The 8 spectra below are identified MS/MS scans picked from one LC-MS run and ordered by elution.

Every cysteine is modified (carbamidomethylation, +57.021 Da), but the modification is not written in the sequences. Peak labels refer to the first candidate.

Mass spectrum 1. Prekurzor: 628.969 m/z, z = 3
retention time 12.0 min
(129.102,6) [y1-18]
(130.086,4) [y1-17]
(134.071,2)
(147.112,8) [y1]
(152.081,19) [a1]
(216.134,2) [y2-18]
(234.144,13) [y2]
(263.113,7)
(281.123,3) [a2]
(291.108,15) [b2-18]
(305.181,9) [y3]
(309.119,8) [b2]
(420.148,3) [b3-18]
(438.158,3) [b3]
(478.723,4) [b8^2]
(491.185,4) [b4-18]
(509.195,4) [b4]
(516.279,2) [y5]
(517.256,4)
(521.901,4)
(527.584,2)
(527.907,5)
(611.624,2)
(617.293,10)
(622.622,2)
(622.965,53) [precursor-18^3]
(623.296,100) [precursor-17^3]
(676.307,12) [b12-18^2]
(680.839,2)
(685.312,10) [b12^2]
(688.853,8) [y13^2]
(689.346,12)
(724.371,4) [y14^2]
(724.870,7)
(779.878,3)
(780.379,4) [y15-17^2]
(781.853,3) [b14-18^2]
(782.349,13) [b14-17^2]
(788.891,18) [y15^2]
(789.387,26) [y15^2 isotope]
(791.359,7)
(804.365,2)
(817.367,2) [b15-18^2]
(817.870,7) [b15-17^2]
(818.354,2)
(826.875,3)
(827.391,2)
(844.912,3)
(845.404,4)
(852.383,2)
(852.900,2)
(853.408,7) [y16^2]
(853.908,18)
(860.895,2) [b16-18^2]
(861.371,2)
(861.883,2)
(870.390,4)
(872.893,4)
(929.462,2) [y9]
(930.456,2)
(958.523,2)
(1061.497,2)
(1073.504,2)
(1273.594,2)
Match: (ac)-HEEAPGHRPTTNPNASK
Probability: 99%

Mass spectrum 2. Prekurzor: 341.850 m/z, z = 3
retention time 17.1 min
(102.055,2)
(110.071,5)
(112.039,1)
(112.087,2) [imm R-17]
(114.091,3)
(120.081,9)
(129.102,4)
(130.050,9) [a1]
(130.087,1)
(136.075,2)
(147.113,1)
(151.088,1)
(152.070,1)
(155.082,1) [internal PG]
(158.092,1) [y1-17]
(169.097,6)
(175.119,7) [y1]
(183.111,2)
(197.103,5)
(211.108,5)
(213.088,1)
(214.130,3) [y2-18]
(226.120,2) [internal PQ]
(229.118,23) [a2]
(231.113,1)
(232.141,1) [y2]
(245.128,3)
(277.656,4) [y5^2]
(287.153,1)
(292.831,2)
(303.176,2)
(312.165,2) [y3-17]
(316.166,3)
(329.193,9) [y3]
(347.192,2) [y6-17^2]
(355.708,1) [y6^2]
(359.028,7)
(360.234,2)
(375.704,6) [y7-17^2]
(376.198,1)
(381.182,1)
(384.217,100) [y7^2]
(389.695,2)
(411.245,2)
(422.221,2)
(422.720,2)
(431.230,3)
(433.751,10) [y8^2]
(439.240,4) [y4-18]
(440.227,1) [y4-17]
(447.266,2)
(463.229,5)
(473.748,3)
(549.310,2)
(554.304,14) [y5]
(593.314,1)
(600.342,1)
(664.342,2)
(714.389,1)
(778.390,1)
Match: (ac)-DVGRPQPGR
Probability: 99%

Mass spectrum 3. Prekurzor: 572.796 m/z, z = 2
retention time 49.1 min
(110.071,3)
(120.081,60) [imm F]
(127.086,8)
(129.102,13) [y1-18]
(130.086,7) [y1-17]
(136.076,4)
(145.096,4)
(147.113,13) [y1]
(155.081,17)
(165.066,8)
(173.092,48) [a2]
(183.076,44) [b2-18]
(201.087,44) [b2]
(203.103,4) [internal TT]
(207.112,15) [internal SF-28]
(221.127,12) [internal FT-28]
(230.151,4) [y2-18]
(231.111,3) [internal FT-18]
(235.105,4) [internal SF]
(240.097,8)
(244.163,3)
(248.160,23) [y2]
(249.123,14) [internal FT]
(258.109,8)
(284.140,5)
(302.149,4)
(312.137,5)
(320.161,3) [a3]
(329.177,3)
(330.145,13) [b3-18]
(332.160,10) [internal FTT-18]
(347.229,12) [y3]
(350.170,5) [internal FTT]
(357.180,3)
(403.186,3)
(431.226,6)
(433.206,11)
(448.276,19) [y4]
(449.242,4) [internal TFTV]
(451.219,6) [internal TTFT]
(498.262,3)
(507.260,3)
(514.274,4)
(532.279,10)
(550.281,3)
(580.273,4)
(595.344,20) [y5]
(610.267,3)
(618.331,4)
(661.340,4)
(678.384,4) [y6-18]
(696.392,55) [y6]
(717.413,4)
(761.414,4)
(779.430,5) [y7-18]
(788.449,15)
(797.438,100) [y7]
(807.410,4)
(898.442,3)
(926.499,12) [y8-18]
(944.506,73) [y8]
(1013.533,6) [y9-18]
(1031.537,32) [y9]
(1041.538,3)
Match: (ac)-ASFTTFTVTK
Probability: 99%

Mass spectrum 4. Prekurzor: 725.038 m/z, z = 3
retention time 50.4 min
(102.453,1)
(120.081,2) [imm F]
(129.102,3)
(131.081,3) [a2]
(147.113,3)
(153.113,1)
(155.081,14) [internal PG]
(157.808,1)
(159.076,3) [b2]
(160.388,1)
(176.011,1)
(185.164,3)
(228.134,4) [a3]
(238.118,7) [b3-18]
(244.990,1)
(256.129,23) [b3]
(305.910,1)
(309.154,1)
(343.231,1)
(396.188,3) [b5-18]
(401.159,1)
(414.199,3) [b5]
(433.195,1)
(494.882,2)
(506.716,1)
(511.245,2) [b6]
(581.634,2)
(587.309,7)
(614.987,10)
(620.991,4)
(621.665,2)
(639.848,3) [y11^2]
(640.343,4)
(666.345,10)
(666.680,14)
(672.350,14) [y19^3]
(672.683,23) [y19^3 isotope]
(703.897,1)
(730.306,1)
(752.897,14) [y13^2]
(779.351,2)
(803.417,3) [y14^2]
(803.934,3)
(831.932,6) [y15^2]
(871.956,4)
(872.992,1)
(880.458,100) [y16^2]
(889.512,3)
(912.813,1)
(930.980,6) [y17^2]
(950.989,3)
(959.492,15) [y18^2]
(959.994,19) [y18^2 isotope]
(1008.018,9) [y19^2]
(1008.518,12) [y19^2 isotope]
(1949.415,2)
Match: ASPGTPGTPELRPTFSPAFSR
Probability: 90%

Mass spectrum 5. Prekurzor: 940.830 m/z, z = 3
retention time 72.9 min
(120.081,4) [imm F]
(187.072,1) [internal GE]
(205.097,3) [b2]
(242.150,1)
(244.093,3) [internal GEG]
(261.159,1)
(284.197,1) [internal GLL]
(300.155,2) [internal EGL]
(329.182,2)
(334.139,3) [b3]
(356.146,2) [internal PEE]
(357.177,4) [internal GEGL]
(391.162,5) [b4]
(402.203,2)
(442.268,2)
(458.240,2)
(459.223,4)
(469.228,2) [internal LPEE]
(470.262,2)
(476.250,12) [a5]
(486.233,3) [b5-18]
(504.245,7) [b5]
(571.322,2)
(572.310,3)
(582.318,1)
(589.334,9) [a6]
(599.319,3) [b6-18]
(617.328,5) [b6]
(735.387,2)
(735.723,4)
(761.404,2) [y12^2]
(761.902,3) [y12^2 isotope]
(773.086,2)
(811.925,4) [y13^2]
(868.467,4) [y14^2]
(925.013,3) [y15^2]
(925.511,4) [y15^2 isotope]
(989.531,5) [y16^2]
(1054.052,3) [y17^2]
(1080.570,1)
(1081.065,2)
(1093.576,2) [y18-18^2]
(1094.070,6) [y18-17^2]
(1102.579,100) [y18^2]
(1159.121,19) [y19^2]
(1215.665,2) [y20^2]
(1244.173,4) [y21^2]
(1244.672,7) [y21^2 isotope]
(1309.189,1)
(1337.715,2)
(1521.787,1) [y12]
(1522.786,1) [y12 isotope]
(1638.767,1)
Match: FGEGLLPEEILTPTLYHGYYVRPR
Probability: 90%

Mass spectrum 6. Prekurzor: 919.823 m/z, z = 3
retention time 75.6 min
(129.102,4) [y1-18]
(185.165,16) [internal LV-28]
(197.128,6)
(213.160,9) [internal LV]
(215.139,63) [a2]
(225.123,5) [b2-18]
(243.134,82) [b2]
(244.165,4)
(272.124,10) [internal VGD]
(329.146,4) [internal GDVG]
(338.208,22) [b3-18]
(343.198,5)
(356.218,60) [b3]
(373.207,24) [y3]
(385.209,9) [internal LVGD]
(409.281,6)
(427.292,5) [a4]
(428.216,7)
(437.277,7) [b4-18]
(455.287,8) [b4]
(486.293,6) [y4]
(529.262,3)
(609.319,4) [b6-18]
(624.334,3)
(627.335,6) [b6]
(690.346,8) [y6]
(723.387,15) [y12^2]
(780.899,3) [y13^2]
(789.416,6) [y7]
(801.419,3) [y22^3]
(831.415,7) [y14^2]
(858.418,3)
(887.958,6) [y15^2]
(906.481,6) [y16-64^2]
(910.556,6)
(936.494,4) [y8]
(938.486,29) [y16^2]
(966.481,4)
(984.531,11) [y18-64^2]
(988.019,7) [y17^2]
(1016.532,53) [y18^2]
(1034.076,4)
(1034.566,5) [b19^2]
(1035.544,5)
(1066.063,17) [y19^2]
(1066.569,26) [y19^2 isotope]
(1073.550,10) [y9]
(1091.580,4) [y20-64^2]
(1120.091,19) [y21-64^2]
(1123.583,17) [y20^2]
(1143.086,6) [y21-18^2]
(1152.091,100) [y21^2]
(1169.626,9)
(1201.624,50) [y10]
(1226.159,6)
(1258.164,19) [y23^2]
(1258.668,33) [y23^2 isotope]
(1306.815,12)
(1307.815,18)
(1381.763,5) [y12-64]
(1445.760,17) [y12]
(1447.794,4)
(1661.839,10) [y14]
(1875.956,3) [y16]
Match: EILVGDVGVTITDPFKHFVGM(ox)LPEK
Probability: 99%

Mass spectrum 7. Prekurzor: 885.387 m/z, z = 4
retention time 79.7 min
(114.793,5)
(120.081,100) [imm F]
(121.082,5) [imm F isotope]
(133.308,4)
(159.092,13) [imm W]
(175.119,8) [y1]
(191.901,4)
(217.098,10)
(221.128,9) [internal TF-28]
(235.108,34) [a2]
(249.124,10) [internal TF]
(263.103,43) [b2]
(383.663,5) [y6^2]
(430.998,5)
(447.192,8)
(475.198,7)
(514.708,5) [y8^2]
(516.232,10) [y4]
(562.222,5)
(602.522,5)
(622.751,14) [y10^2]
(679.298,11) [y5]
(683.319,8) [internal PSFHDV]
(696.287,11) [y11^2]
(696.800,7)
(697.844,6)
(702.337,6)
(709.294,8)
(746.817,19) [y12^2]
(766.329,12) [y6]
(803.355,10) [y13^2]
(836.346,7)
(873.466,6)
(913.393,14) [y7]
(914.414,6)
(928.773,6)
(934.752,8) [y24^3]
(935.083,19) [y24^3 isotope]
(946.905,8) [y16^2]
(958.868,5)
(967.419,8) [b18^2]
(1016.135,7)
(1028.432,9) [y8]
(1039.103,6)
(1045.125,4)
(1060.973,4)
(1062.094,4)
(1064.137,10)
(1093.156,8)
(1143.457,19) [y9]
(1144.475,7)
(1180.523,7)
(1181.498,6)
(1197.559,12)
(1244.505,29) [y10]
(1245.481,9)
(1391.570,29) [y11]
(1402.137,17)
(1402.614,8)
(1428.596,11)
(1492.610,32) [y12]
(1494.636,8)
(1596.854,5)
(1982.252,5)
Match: FDSGSGWPSFHDVINSEAITFTDDFSYGM(ox)HR
Probability: 90%

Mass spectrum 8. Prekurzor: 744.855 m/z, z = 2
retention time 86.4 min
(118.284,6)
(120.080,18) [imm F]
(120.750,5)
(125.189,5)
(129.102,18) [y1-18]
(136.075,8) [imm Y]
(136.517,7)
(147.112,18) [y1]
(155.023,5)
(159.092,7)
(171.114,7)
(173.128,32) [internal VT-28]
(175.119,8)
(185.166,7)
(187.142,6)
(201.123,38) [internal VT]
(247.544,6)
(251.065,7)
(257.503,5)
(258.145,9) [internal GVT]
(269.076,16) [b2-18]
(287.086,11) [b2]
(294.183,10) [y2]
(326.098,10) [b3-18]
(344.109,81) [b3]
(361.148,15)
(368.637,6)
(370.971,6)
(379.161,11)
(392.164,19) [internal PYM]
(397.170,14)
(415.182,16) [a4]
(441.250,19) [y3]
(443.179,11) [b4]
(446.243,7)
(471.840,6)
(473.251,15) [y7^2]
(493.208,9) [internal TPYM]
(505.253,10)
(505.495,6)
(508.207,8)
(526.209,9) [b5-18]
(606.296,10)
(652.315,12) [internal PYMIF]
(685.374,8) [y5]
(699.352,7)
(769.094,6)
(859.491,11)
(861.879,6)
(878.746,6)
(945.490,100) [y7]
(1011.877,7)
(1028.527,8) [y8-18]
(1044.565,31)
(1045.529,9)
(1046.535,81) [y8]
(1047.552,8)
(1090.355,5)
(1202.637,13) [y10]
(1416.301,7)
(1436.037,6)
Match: (ac)-EDGVTPYMIFFK
Probability: 99%

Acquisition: The sample comes from Homo sapiens. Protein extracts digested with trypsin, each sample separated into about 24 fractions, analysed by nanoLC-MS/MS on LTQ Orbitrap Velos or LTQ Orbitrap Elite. Digestion of the proteins employed trypsin. MS/MS fragmentation: HCD.